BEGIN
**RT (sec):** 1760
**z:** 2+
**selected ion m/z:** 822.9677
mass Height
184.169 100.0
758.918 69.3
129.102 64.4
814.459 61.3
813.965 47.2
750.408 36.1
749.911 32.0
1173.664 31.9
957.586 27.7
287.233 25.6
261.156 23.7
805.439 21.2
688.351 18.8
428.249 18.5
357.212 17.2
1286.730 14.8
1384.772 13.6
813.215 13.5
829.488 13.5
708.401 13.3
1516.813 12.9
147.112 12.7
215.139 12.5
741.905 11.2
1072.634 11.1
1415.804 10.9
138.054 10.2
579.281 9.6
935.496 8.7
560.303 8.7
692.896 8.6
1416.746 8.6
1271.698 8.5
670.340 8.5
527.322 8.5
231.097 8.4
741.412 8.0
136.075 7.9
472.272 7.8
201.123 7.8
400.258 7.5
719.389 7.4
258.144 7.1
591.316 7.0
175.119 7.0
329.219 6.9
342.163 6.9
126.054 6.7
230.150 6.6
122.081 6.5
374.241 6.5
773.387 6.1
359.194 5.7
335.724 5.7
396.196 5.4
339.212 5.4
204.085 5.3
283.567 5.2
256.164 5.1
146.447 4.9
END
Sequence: KTEITDKLRGEINK [firm]
Elemental formula: C70H125N21O24
Monoisotopic mass: 1643.9206 Da
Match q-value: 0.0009
Protein: RuvB-like 1 (RUVBL1, Q9Y265)
Protein positions: 268-281
Neutral mass: 1643.921 Da
Order not fixed by the main ion series: T5-D6, L8-R9, G10-E11
Peak assignments:
y1-H2O+ 129.102
y1+ 147.112
int. IT 215.139
b2+ 230.150
int. TE 231.097
y2+ 261.156
b3-NH3+ 342.163
y3-NH3+ 357.212
b3+ 359.194
y3+ 374.241
b4+ 472.272
y5+ 560.303
b6-H2O+ 670.340
b6+ 688.351
b12++ 692.896
y12++ 708.401
b13-NH3++ 741.412
b13++ 749.911
y13-NH3++ 750.408
y13++ 758.918
prec-H2O++ 813.965
prec-NH3++ 814.459
y7+ 829.488
y8+ 957.586
y10+ 1173.664
b11+ 1271.698
y11+ 1286.730
b12+ 1384.772
y12+ 1415.804
y13+ 1516.813

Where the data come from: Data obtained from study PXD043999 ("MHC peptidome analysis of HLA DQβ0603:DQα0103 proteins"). The material is from Homo sapiens. Sample conditions: material: EBV-transformed B cell line, HLA-DQ peptidome. There was no protease digestion in this experiment. Instrument: Q Exactive; fragmentation: HCD.